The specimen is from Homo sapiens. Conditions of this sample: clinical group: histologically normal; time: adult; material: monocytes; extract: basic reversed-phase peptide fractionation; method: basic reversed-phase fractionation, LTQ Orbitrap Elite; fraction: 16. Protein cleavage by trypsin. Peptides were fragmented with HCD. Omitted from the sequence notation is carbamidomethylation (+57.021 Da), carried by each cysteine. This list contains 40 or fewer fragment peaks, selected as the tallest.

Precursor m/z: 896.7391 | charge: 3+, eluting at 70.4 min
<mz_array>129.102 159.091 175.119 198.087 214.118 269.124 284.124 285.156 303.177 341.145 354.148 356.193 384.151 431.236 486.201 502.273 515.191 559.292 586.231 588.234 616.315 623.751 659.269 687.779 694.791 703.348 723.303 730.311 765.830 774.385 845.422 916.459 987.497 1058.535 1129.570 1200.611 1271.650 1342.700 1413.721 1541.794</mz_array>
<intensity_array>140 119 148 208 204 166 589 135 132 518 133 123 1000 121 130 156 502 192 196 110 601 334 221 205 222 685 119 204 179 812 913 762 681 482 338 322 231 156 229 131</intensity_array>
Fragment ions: 175.119 is y1 | 303.177 is y2 | 431.236 is y3 | 502.273 is y4 | 559.292 is y5 | 616.315 is y6 | 703.348 is y7 | 774.385 is y8 | 845.422 is y9 | 916.459 is y10 | 987.497 is y11 | 1058.535 is y12 | 1129.570 is y13 | 1200.611 is y14 | 1271.650 is y15 | 1413.721 is y17 | 198.087 is b2 | 269.124 is b3 | 384.151 is b4 | 515.191 is b5 | 586.231 is b6 | 214.118 is AAA internal | 284.124 is PAD internal | 285.156 is AAAA internal | 486.201 is PADMA internal | 159.091 is imm(W)
Best hit: (+43.01)-GPADMASQCWGAAAAAAAAAAASGGAQQR
Confidence in the match: confident
Formula: C108H170N38O39S2 | Monoisotopic mass: 2687.1929 Da | Share of listed intensity explained: 78% | Backbone bonds with an ion: 21 of 28 | Protein match: AT-rich interactive domain-containing protein 1A (ARID1A, O14497) | Location: 328-356 | Precursor neutral mass: 2687.195 Da | Order not fixed by the main ion series: G1-P2, S7-A12